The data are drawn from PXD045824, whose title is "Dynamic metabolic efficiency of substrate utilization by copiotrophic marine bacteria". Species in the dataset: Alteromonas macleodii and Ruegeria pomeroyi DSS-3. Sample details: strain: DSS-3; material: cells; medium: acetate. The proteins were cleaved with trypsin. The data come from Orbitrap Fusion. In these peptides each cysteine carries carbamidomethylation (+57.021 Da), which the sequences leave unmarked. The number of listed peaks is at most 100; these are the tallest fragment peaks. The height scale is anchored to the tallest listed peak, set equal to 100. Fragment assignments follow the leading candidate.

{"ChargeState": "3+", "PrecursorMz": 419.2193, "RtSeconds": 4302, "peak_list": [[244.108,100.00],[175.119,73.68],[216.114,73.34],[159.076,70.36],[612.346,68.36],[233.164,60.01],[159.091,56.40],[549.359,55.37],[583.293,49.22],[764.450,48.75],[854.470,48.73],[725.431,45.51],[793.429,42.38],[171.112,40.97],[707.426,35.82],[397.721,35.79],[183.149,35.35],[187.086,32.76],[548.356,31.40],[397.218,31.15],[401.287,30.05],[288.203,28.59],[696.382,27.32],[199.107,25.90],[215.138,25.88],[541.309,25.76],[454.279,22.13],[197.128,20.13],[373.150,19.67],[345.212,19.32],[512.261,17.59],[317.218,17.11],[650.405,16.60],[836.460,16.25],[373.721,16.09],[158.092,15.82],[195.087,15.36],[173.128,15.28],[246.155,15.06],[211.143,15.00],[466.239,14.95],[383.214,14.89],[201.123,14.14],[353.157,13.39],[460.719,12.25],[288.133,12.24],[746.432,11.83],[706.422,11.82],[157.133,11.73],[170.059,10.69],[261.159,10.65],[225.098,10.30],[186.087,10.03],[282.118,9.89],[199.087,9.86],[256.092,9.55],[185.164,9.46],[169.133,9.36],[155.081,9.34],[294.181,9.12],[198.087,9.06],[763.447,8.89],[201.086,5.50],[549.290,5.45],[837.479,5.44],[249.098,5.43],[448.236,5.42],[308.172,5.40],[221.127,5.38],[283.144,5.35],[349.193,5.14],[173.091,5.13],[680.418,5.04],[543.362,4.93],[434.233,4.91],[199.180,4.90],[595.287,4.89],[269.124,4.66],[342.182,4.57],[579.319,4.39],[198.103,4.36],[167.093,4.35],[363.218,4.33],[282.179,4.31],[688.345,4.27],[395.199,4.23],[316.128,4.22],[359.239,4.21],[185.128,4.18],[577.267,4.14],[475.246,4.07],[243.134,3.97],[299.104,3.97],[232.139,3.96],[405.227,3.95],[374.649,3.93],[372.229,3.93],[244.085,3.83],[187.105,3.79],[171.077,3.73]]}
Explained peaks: 317.218 (y3); 454.279 (y4); 541.309 (y5); 612.346 (y6); 725.431 (y7); 363.218 (y7++); 854.470 (y8); 549.290 (y10++); 159.076 (b2); 707.426 (y7-H2O); 836.460 (y8-H2O); 512.261 (y9-NH3++); 198.087 (b3-H2O); 282.118 (int(SHG)); 308.172 (int(HGL)); 353.157 (int(ASHG)); 373.150 (int(GWE)); 159.091 (imm. W)
Peptide matches:
- SAGWEIASHGLK: almost certain
Modified residues: none
Molecular formula: C56H86N16O17
Calculated monoisotopic mass: 1254.6357 Da
Error: +0.3 ppm
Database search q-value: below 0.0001
Protein's organism: Ruegeria pomeroyi
Measured neutral mass: 1254.636 Da
Looks chimeric with: AGGTFILR (2+), giving 175.119 (y1); 186.087 (b3); 288.203 (y2); 401.287 (y3); 548.356 (y4); 706.422 (y6); 763.447 (y7)